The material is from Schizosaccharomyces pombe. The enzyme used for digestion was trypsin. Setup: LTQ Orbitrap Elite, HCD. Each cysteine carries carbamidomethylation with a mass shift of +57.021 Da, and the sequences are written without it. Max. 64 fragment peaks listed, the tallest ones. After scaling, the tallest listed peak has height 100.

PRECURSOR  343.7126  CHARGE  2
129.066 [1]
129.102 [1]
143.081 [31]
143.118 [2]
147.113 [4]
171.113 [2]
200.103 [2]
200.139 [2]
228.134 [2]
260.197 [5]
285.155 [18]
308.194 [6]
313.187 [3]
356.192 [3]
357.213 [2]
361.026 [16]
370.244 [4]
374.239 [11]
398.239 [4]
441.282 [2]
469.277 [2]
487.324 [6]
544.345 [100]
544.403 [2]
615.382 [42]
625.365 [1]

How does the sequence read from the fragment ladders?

Neutral precursor mass: 685.411 Da, from m/z 343.7126 at charge 2+.

y series (read from the C-terminus; start 19.018, water plus a proton):
y1 147.113: +128.095 = K
y2 260.197: +113.084 = L/I
y3 374.239: +114.042 = N
y4 487.324: +113.085 = L/I
y5 544.345: +57.021 = G
y6 615.382: +71.037 = A
From the end of the y ladder to the whole peptide (MH+): 71.04 = A

Take a proton (1.007) as the start and read the b series from the N-terminus:
b2 143.081: +142.074 = a mass that would fit A + A
b3 200.103: +57.022 = G
b4 313.187: +113.084 = L/I
End of the b ladder to MH+ - H2O: 355.22 = a gap (residues unknown)

The matched sequence, AAGINIK, has a theoretical mass of 685.412 Da. The masses do not tell L from I, so that choice is not read from the ladders.

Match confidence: confident
Fragment assignments: 544.345 = y5, 615.382 = y6, 143.081 = b2, 285.155 = GIN internal, 374.239 = y3, 308.194 = y6^2, 487.324 = y4, 260.197 = y2, 398.239 = GINI internal, 147.113 = y1, 356.192 = AGIN internal, 313.187 = b4, 200.103 = b3, 357.213 = y3-NH3, 143.118 = GI-CO internal, 228.134 = IN internal, 171.113 = GI internal, 200.139 = IN-CO internal, 129.102 = y1-H2O, 129.066 = AG internal